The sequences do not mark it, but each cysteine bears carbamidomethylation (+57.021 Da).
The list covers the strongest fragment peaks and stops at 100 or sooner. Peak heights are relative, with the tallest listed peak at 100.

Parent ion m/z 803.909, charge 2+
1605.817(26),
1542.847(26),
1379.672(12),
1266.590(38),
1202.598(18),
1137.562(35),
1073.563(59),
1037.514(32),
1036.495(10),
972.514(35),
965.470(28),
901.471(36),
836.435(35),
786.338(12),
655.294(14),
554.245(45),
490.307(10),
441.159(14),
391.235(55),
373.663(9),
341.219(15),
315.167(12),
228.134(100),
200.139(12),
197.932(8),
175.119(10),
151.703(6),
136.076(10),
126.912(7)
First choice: INLETAEASDM(+15.99)IKR (confidence 99%)
PTMs: oxidation on M11
Bond coverage: 7 of 13
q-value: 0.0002
Source protein: Succinate--CoA ligase [ADP-forming] subunit beta, mitochondrial (LOC113493526, A0A7E5VGA9)
Position in protein: 214-227
Residues the ladder does not order: I1-N2, A8-K13
Marked peaks:
| m/z | ion |
|---|---|
| 175.119 | y1 |
| 836.435 | y7 |
| 965.470 | y8 |
| 1036.495 | y9 |
| 1137.562 | y10 |
| 1266.590 | y11 |
| 1379.672 | y12 |
| 228.134 | b2 |
| 341.219 | b3 |
| 901.471 | y8-64 |
| 972.514 | y9-64 |
| 1073.563 | y10-64 |
| 1202.598 | y11-64 |
| 200.139 | a2 |

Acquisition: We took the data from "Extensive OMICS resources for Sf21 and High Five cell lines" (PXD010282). Species listed for the study: Spodoptera frugiperda and Trichoplusia ni. Experimental condition: strain: High Five; material: cells; extract: tryptic peptides, high pH reversed-phase prefractionated; method: MaxQuant Andromeda peak list, HCD FTMS. Protein digestion was performed with trypsin. Fragments with a clear isotope pattern were recalculated as singly charged ions.